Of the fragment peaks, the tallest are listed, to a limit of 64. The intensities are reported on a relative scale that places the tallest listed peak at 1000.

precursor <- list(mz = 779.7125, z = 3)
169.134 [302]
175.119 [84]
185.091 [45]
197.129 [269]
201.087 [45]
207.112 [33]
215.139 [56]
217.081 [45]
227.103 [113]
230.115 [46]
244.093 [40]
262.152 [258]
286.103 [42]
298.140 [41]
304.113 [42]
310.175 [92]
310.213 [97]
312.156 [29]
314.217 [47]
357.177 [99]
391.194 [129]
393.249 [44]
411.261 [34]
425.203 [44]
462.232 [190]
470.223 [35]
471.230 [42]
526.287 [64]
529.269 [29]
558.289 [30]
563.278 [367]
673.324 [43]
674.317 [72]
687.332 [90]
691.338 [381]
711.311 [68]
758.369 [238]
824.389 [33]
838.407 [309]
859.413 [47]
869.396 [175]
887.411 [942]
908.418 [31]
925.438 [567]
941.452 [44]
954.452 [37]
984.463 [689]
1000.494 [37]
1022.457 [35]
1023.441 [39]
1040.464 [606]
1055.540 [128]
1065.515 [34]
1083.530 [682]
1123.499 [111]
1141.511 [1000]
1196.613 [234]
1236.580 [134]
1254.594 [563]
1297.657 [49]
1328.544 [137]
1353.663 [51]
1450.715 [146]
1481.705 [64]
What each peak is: 175.119 -> y1 +R | 262.152 -> y2 +S | 391.194 -> y3 +E | 462.232 -> y4 +A | 563.278 -> y5 +T | 691.338 -> y6 +Q | 838.407 -> y7 +F | 925.438 -> y8 +S | 1040.464 -> y9 +D | 1141.511 -> y10 +T | 1254.594 -> y11 +L | 1353.663 -> y12 +V | 1450.715 -> y13 +P | 314.217 -> b2 +[+57.0215]-KK | 558.289 -> b4 +DE | 687.332 -> b5 +E | 758.369 -> b6 +A | 887.411 -> b7 +E | 984.463 -> b8 +P | 1083.530 -> b9 +V | 1196.613 -> b10 +L | 1297.657 -> b11 +T | 673.324 -> y6-H2O | 674.317 -> y6-NH3 | 908.418 -> y8-NH3 | 1022.457 -> y9-H2O | 1023.441 -> y9-NH3 | 1123.499 -> y10-H2O | 1236.580 -> y11-H2O | 869.396 -> b7-H2O | 1065.515 -> b9-H2O | 1481.705 -> b13-H2O | 859.413 -> a7 | 1055.540 -> a9 | 169.134 -> internal-PV-CO | 197.129 -> internal-PV | 201.087 -> internal-EA | 215.139 -> internal-LT | 217.081 -> internal-TD | 227.103 -> internal-EP | 230.115 -> internal-QT | 286.103 -> internal-TDS-H2O | 298.140 -> internal-AEP | 304.113 -> internal-TDS | 310.213 -> internal-PVL | 411.261 -> internal-PVLT | 526.287 -> internal-PVLTD
Likeliest peptide: [+57.0215]-KKDEEAEPVLTDSFQTAESR
Probability: 0.70
Also possible: none in contention

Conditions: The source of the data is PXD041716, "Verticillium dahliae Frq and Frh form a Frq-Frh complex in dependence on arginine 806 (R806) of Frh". Sample source (organism): Verticillium dahliae JR2. Sample conditions: strain: JR2; material: mycelium; medium: simulated xylem medium; time: 2 days; extract: GFP pull-down eluate. For digestion, trypsin was used. Acquired on Q Exactive HF. Note that fragments of known charge are reported as if singly charged.